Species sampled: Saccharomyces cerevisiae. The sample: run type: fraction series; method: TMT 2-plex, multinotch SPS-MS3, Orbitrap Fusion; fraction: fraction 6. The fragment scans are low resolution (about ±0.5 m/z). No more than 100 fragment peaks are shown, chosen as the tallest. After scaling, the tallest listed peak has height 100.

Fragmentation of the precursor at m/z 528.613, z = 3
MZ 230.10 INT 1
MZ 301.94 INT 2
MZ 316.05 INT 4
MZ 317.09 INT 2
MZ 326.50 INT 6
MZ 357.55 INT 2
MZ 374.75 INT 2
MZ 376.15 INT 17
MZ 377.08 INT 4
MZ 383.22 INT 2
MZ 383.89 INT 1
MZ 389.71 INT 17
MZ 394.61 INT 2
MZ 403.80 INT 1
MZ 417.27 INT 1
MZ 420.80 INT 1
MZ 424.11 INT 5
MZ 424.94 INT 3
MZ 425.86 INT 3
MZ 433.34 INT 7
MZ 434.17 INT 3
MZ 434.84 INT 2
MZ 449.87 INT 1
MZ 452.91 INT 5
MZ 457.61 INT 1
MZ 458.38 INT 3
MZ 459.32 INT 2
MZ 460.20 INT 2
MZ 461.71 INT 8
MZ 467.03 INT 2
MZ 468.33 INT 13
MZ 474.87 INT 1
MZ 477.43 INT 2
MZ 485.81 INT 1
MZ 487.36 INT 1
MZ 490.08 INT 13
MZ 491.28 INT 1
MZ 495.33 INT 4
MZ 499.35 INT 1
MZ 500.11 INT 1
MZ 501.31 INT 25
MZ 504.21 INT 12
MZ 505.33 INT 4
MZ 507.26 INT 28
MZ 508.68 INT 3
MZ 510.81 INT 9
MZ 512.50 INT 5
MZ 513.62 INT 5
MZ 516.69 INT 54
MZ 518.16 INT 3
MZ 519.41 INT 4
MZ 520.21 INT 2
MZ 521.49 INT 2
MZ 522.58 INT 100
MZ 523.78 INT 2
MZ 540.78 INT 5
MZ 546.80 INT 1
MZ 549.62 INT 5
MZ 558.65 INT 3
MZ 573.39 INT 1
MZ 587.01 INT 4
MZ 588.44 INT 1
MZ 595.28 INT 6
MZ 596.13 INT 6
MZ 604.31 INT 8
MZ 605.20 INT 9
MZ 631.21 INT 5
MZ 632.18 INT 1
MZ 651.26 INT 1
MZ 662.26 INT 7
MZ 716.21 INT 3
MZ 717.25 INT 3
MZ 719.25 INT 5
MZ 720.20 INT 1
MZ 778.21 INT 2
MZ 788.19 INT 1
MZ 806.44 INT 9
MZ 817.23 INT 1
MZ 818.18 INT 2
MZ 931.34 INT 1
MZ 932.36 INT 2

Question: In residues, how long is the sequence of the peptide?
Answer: 10 residues long.

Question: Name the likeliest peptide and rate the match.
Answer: [+229.1629]-THYM[+15.9949]SGGTQK[+229.1629]
Assignment confidence: high

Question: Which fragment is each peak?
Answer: 316.05 b3²⁺, 376.15 y1, 377.08 y1 13C, 389.71 b4²⁺, 461.71 b6²⁺, 468.33 y7-H2O²⁺ or b2, 490.08 b7²⁺, 504.21 y2, 505.33 y2 13C, 522.58 p-H2O³⁺, 540.78 b8²⁺, 558.65 y8²⁺, 605.20 y3 or b9²⁺, 631.21 b3, 632.18 b3 13C, 662.26 y4, 719.25 y5, 720.20 y5 13C, 778.21 b4, 806.44 y6

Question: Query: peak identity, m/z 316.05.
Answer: The peak at m/z 316.05 is the ion b3²⁺, which here means the first 3 residues (THY), charge 2+.

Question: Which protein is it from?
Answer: Pyruvate dehydrogenase E1 component subunit beta, mitochondrial (PDB1, P32473), residues 136 to 145.